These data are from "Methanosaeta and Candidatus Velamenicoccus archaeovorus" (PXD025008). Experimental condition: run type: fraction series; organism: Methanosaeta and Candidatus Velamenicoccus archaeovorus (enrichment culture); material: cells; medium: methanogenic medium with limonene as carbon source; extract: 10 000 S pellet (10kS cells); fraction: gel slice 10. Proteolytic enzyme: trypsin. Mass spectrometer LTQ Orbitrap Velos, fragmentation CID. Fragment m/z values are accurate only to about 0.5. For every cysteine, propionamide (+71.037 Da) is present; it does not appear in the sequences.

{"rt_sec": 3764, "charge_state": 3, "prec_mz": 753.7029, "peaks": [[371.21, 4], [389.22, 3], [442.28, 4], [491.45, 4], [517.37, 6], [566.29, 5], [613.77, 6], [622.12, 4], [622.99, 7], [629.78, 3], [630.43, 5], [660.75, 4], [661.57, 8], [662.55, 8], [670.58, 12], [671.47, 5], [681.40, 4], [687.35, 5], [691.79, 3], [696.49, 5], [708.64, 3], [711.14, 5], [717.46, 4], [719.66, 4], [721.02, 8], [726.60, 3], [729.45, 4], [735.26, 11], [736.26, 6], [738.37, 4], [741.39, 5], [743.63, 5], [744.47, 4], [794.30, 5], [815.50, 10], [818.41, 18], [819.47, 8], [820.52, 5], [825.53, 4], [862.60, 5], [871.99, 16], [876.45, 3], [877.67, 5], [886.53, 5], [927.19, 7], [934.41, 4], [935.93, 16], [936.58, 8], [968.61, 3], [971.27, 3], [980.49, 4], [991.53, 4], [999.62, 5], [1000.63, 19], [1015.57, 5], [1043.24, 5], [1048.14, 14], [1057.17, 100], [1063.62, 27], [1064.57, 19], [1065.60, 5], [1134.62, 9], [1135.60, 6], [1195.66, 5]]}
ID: ADHSPEYSIMIEQQLQEIK
How sure: secure, 99%
Modified residues: none
Error: -0.9 ppm
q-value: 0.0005
Measured neutral mass: 2258.087 Da
Annotated peaks: 1057.17 -> b18^2+, 1000.63 -> b17^2+ or b9, 871.99 -> b15^2+, 935.93 -> b16^2+, 1048.14 -> b18-H2O^2+, 815.50 -> b14^2+, 622.99 -> b11^2+, 517.37 -> y4, 886.53 -> y7, 566.29 -> b10^2+, 1015.57 -> y8, 968.61 -> y16^2+, 389.22 -> y3, 876.45 -> y14^2+